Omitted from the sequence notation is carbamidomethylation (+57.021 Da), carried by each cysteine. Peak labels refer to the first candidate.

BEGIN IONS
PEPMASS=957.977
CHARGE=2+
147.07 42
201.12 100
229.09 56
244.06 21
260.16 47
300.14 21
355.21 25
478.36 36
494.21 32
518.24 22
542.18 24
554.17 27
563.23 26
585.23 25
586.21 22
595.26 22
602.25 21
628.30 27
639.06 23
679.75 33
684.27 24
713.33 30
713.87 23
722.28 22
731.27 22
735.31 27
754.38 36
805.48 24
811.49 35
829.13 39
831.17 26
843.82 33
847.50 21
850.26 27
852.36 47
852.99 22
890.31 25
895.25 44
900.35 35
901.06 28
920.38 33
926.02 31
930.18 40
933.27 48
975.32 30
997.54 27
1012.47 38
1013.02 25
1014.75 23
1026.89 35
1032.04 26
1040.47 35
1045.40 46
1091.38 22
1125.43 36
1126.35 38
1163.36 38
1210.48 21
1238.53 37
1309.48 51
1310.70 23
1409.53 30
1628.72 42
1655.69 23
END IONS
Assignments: nothing assigned
Best hit: unassigned
Observed mass: 1913.939 Da

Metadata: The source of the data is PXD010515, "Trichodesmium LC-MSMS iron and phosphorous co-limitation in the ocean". Derived from Trichodesmium erythraeum IMS101. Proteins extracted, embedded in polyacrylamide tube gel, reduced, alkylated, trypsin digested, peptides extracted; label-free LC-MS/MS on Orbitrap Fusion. The sample: strain: IMS101. Digestion protease: trypsin. Instrument = Orbitrap Fusion. Fragment tolerance: 0.5 m/z.